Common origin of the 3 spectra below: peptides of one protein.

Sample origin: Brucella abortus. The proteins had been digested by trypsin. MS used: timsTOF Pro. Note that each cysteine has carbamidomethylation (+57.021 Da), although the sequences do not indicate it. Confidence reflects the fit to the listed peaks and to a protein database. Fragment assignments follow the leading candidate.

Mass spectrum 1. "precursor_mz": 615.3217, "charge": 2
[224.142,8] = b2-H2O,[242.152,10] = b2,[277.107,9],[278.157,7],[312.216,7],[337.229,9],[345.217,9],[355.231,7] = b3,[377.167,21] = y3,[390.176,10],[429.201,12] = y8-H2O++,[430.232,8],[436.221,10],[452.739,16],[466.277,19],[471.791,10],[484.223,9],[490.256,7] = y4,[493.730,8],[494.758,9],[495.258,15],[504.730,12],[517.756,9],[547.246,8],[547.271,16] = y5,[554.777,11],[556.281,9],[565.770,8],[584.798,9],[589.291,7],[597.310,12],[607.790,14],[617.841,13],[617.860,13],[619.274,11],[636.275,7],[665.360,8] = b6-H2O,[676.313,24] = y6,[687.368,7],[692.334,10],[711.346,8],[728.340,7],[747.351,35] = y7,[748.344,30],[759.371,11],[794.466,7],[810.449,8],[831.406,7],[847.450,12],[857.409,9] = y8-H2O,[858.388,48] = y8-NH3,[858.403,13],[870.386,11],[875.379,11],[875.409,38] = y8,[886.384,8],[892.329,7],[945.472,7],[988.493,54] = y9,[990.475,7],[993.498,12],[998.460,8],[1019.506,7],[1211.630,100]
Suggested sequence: QLIQAEGLDDK
Certainty: 0.99
Runners-up: -

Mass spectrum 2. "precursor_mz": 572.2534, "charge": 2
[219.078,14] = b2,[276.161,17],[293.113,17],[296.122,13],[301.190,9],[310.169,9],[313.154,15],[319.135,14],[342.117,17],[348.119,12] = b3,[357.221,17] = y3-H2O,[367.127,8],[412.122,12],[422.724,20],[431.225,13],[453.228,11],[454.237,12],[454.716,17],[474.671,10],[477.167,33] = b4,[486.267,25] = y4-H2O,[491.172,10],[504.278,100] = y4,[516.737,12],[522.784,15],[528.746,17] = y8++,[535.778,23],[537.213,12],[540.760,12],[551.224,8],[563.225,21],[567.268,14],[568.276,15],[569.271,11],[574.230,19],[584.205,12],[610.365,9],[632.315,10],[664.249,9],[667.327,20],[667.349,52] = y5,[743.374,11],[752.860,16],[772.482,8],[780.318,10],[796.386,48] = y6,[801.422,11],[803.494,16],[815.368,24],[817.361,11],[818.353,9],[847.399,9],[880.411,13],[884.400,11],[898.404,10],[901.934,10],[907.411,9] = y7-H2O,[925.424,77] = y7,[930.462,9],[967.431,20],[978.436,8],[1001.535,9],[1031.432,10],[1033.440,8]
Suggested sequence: SMEEYESLR
Certainty: 0.99
Runners-up: -

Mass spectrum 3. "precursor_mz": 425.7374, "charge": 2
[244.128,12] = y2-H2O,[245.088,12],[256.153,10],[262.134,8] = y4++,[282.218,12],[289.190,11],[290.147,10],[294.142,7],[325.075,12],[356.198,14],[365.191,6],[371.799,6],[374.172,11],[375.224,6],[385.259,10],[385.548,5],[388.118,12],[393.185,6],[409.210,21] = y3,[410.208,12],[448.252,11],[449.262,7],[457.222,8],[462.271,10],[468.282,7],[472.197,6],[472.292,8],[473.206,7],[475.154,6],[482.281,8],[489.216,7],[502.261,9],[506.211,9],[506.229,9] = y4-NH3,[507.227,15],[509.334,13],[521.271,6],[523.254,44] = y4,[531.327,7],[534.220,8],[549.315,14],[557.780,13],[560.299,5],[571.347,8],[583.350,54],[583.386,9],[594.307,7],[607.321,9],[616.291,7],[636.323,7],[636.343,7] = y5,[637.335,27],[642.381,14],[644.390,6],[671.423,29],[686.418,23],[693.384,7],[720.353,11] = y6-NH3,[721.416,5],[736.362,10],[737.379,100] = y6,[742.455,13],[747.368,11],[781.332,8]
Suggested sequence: LTINFDK
Certainty: 0.90
Runners-up: -

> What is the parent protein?
DNA 3'-5' helicase (BruAb1_1408, Q57C96).

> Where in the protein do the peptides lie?
QLIQAEGLDDK (164-174), SMEEYESLR (597-605), LTINFDK (838-844).

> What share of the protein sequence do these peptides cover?
Coverage by residue: 27 of 858 (3%).